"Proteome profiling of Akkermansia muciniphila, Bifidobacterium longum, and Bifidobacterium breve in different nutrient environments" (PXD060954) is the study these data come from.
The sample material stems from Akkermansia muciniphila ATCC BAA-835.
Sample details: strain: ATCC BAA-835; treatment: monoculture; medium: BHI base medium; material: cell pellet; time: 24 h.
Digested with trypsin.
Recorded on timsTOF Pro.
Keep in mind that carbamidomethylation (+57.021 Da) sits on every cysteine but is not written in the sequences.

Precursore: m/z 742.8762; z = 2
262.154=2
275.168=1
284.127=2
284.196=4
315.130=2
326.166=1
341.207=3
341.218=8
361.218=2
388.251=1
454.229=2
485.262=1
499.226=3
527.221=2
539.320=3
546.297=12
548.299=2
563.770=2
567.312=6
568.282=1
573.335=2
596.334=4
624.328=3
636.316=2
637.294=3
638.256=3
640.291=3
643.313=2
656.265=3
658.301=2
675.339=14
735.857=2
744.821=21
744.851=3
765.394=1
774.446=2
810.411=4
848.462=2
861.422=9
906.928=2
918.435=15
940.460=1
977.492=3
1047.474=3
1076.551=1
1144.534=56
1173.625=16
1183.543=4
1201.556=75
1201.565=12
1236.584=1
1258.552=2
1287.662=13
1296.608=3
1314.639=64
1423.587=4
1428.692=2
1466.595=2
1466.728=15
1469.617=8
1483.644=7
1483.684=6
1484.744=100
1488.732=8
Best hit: GLIGPEGWEGQVSR
Confidence: 99%
PTMs: none
Theoretical neutral mass: 1483.7419 Da
Matched intensity: 69%
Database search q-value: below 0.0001
Protein's organism: Akkermansia muciniphila
Neutral mass: 1483.738 Da
Residues the ladder does not order: G1-L2, G10-Q11, S13-R14
Identified fragments: y2 (262.154), b3 (284.196), EGQ internal (315.130), b4 (341.218), y3 (361.218), a6 (539.320), y5 (546.297), y10-H2O^2 (563.770), b6 (567.312), a7 (596.334), b7 (624.328), PEGWEG internal (656.265), y6 (675.339), b8 (810.411), y7 (861.422), y8 (918.435), y9 (1047.474), y10 (1144.534), y11-H2O (1183.543), y11 (1201.556), y12 (1314.639), parent (1484.744)